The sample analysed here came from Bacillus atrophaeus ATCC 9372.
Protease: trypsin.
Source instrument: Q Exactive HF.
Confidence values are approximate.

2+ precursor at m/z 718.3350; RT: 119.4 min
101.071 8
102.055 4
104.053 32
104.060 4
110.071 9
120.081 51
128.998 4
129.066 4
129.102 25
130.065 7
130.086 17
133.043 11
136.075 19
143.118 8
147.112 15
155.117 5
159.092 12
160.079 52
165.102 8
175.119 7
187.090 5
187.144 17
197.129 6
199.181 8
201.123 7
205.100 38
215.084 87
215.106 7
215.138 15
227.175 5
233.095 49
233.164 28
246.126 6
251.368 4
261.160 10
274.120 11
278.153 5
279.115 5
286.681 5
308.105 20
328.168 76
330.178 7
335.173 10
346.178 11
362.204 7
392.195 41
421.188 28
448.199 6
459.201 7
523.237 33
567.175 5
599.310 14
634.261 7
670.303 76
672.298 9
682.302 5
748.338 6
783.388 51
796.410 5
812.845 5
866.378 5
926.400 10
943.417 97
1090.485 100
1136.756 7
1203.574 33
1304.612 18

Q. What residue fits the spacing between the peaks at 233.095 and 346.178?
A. The gap amounts to 113.083; the matching residue is leucine or isoleucine (L/I) at residue mass 113.084.

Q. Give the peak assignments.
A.
  1090.485 y(9)
  943.417 y(8)
  215.084 b(2)-H2O
  328.168 b(3)-H2O
  670.303 y(6)
  783.388 y(7)
  120.081 immonium F
  233.095 b(2)
  392.195 y(4)
  205.100 a(2)
  1203.574 y(10)
  523.237 y(5)
  104.053 immonium M
  233.164 internal-LF-CO
  421.188 internal-LFC(+57.02)
  129.102 y(1)-H2O
  308.105 internal-FC(+57.02)
  1304.612 y(11)
  130.086 y(1)-NH3
  187.144 internal-TL-CO
  215.138 internal-TL
  147.112 y(1)
  274.120 internal-C(+57.02)I
  133.043 immonium C(cam)
  346.178 b(3)
  261.160 internal-LF
  335.173 y(3)
  362.204 internal-TLF
  197.129 internal-TL-H2O
  246.126 internal-C(+57.02)I-CO
  279.115 internal-FM
  278.153 y(2)

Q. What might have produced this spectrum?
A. MTLFC(+57.02)IFMGGMK
Conf.: 99%

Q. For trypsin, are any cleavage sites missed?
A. Count: 0.